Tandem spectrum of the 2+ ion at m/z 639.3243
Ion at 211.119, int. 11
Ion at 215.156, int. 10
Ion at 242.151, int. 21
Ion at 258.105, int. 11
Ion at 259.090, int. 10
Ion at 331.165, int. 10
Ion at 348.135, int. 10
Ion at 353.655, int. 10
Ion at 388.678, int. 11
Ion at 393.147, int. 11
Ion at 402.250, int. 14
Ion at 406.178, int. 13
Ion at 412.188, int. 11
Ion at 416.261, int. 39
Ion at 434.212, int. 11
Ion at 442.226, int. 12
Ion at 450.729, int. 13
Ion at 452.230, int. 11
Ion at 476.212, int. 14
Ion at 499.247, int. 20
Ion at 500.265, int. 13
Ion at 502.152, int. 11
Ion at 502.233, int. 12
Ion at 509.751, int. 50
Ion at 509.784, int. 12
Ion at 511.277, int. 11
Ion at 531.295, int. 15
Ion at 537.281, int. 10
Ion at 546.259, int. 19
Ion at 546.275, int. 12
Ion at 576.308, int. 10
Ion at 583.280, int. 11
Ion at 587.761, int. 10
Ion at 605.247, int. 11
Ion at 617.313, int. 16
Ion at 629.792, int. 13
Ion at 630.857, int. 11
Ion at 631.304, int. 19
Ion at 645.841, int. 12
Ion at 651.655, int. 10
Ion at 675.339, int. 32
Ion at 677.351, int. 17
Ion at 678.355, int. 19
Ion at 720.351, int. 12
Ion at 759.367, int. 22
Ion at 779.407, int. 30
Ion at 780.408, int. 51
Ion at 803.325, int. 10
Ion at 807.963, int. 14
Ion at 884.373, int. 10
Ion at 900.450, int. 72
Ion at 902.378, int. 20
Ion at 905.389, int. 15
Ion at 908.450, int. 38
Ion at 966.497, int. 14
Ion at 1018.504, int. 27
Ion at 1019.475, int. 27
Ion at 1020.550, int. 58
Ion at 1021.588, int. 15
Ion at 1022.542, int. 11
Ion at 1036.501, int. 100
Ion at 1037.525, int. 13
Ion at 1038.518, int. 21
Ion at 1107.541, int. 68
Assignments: 416.26 -> y4, 531.30 -> y5 +D, 678.36 -> y6 +F, 779.41 -> y7 +T, 908.45 -> y8 +E, 1036.50 -> y9 +Q, 1107.54 -> y10 +A, 242.15 -> b2 +[+57.0215]-IA, 499.25 -> b4 +QE, 331.17 -> y6-NH3²⁺, 1018.50 -> y9-H2O, 1019.48 -> y9-NH3, 509.75 -> y9-H2O²⁺, 583.28 -> b5-NH3
Potential peptides:
1. [+57.0215]-IAQETFDAAVR, fairly confident
Modifications: carbamidomethylation on the N-terminus
Chemical formula: C55H88N16O19
Calculated mass: 1276.6412 Da
Error: -5.6 ppm
Bonds covered: 7 of 10
Source protein: Armadillo repeat-containing protein 6 (ARMC6, Q6NXE6)
Residues: 31-41
Observed mass: 1276.634 Da
Order not fixed by the main ion series: A8-R11

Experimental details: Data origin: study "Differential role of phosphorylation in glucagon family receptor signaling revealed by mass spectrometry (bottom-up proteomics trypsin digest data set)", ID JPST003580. Species: Homo sapiens. Digested with trypsin.